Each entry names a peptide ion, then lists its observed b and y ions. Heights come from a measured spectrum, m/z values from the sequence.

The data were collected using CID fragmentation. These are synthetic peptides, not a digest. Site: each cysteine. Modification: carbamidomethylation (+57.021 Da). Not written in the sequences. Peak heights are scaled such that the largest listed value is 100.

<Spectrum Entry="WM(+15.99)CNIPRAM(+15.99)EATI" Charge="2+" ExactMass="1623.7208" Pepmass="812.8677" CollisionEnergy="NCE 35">
<mzs>233.150 304.187 334.122 404.205 433.229 494.153 509.273 523.239 566.295 580.265 596.757 608.196 646.310 651.302 661.278 696.797 719.828 721.280 747.320 807.403 818.332 904.456 974.434 1017.540 1045.471 1131.583 1192.506 1291.613 1321.549 1392.586 1438.649 1493.633</mzs>
<intensities>1 1 7 1 1 3 1 2 1 3 1 6 3 3 10 40 15 49 43 1 1 100 4 8 5 5 6 23 2 2 1 1</intensities>
<ion>"y2" "y3" "b2" "y7(2+)" "y4" "b3" "y9(2+)" "b8(2+)" "y10(2+)" "y5" "b9(2+)" "b4" "y11(2+)" "y6" "b10(2+)" "b11(2+)" "y12(2+)" "b5" "b12(2+)" "y7" "b6" "y8" "b7" "y9" "b8" "y10" "b9" "y11" "b10" "b11" "y12" "b12"</ion>
</Spectrum>

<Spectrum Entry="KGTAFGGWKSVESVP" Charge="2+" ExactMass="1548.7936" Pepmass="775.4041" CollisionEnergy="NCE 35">
<mzs>287.171 302.171 310.164 358.208 373.208 403.203 431.214 466.248 467.251 505.277 523.269 530.282 560.301 562.298 617.314 619.320 624.822 632.322 668.338 711.357 717.872 805.399 931.488 933.494 988.510 1020.526 1045.531 1119.595 1192.600 1248.637 1263.637 1335.669 1364.684 1421.706 1434.738</mzs>
<intensities>1 1 2 2 1 2 1 2 2 3 1 2 3 2 2 2 8 3 14 23 100 8 3 7 3 1 2 4 1 2 1 1 1 2 1</intensities>
<ion>"b3" "y3" "b7(2+)" "b4" "y7(2+)" "b8(2+)" "y4" "y8(2+)" "b9(2+)" "b5" "y10(2+)" "y5" "b11(2+)" "b6" "y6" "b7" "b12(2+)" "y12(2+)" "b13(2+)" "y14(2+)" "b14(2+)" "b8" "y8" "b9" "y9" "b10" "y10" "b11" "y11" "b12" "y12" "b13" "y13" "y14" "b14"</ion>
</Spectrum>

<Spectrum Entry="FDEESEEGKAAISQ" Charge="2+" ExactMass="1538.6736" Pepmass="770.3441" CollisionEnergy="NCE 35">
<mzs>234.108 263.103 337.695 347.193 392.145 418.230 489.267 510.254 521.188 526.214 561.733 574.775 597.251 608.220 617.362 639.296 653.794 674.383 697.310 737.262 803.426 866.305 923.326 932.468 1019.500 1051.422 1122.459 1148.543 1193.496 1277.586 1306.580 1392.613 1393.612</mzs>
<intensities>15 1 1 8 2 3 4 1 5 1 1 1 1 2 5 4 5 24 6 7 15 12 4 7 12 12 9 4 32 1 100 1 21</intensities>
<ion>"y2" "b2" "y7(2+)" "y3" "b3" "y4" "y5" "y10(2+)" "b4" "b9(2+)" "b10(2+)" "y11(2+)" "b11(2+)" "b5" "y6" "y12(2+)" "b12(2+)" "y7" "b13(2+)" "b6" "y8" "b7" "b8" "y9" "y10" "b9" "b10" "y11" "b11" "y12" "b12" "y13" "b13"</ion>
</Spectrum>

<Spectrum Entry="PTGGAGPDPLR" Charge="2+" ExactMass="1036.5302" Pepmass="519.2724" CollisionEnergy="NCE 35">
<mzs>175.119 199.108 256.129 288.203 299.171 313.151 327.682 363.201 384.188 385.256 391.711 420.222 441.209 470.746 500.283 538.262 597.336 653.289 654.357 725.394 750.342 782.416 839.437 863.426 940.485</mzs>
<intensities>6 11 3 1 2 5 1 1 20 100 1 3 11 10 2 1 30 72 72 12 1 10 59 4 12</intensities>
<ion>"y1" "b2" "b3" "y2" "y5(2+)" "b4" "y6(2+)" "y7(2+)" "b5" "y3" "y8(2+)" "y9(2+)" "b6" "y10(2+)" "y4" "b7" "y5" "b8" "y6" "y7" "b9" "y8" "y9" "b10" "y10"</ion>
</Spectrum>

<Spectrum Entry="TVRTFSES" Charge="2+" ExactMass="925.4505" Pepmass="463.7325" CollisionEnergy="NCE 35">
<mzs>201.123 235.092 303.174 322.124 346.690 357.224 411.211 413.209 458.272 469.193 570.241 605.341 692.373 726.342 821.415 825.410</mzs>
<intensities>10 5 1 8 2 12 100 1 1 1 9 24 21 40 45 1</intensities>
<ion>"b2" "y2" "b5(2+)" "y3" "b6(2+)" "b3" "b7(2+)" "y7(2+)" "b4" "y4" "y5" "b5" "b6" "y6" "b7" "y7"</ion>
</Spectrum>

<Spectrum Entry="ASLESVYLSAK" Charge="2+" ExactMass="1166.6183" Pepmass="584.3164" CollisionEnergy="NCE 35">
<mzs>218.150 272.160 291.168 305.182 384.219 401.203 418.266 448.740 488.235 505.282 548.798 680.398 750.367 767.430 863.451 896.472 950.483 1009.556 1021.520 1096.589</mzs>
<intensities>9 5 1 52 2 33 32 2 11 77 5 30 13 100 24 66 9 23 4 2</intensities>
<ion>"y2" "b3" "y5(2+)" "y3" "y7(2+)" "b4" "y4" "y8(2+)" "b5" "y9(2+)" "y10(2+)" "y6" "b7" "y7" "b8" "y8" "b9" "y9" "b10" "y10"</ion>
</Spectrum>

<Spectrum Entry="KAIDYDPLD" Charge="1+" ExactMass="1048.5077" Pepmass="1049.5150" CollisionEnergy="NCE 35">
<mzs>313.223 344.182 428.250 459.209 591.314 622.272 706.341 737.299 803.393 850.383 916.477 921.420</mzs>
<intensities>1 3 10 1 8 1 100 1 2 3 24 2</intensities>
<ion>"b3" "y3" "b4" "y4" "b5" "y5" "b6" "y6" "b7" "y7" "b8" "y8"</ion>
</Spectrum>

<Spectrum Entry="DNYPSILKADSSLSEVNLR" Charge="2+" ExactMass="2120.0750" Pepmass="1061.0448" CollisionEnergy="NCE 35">
<mzs>393.140 402.246 490.193 501.314 559.280 560.286 577.225 630.357 646.312 659.852 690.309 716.394 717.389 772.936 803.393 810.891 816.452 830.473 860.425 864.978 917.447 917.505 931.488 946.510 1002.525 1003.531 1004.537 1117.552 1119.564 1190.601 1204.584 1291.616 1318.696 1404.701 1431.780 1491.733 1544.864 1620.775 1631.896 1719.844 1728.949 1833.886 1892.012 1946.971</mzs>
<intensities>3 4 1 12 2 2 2 6 1 5 4 3 15 2 11 1 4 9 3 80 13 13 3 29 17 78 68 30 38 100 2 3 76 3 49 2 6 5 6 4 20 2 1 3</intensities>
<ion>"b3" "y3" "b4" "y4" "b10(2+)" "y10(2+)" "b5" "y5" "b12(2+)" "y12(2+)" "b6" "y13(2+)" "y6" "y14(2+)" "b7" "b15(2+)" "y15(2+)" "y7" "b16(2+)" "y16(2+)" "b17(2+)" "y8" "b8" "y17(2+)" "b9" "y18(2+)" "y9" "b10" "y10" "y11" "b11" "b12" "y12" "b13" "y13" "b14" "y14" "b15" "y15" "b16" "y16" "b17" "y17" "b18"</ion>
</Spectrum>